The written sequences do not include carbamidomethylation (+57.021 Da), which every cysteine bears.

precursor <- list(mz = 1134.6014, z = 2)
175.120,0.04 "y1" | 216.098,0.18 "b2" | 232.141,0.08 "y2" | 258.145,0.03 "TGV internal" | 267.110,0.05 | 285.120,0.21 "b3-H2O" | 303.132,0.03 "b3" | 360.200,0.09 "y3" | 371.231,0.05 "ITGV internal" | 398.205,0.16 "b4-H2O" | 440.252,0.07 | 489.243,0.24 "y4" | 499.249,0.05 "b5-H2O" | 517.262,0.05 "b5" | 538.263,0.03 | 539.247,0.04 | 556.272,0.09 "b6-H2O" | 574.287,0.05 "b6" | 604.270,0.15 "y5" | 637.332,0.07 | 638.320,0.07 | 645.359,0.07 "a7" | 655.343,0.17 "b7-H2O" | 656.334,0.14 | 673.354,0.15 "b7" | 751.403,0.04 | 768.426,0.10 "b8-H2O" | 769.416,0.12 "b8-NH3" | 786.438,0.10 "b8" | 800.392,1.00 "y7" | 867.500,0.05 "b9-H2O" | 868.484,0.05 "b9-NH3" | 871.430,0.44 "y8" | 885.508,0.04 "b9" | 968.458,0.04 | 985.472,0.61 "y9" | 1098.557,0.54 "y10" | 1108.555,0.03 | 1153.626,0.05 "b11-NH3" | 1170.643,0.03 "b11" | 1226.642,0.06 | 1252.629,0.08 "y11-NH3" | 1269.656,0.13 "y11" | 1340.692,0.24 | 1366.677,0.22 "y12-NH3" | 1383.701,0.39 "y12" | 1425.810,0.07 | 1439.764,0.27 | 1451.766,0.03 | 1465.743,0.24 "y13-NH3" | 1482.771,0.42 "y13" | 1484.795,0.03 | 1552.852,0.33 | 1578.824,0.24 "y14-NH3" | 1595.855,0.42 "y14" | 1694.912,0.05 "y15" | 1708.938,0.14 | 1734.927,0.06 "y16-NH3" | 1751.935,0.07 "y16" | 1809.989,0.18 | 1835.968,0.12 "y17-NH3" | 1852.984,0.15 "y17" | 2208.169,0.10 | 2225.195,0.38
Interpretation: NTSITGVIVNK(+43.01)LNAPVDEQGR
Confidence: highly likely
Modified residues: carbamylation on K11 | Matched intensity: 76% | Protein match: Phosphate acetyltransferase (TUM16652_16540, A0ABD0BNG4) | Protein positions: 163-183 | Precursor neutral mass: 2267.188 Da | Order not fixed by the main ion series: N1-T2, P15-V16

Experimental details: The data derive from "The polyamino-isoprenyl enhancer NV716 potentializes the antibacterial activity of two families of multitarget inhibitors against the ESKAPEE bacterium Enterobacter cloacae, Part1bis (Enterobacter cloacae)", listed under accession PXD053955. Taxonomy: Enterobacter cloacae. Experimental condition: strain: ATCC 23355; material: cell lysate; extract: streptavidin enrichment of click-labelled proteins. Proteins were subjected to digestion with trypsin. For these measurements the instrument was Q Exactive Plus. Where isotope peaks gave a fragment's charge, it was converted to its singly charged m/z.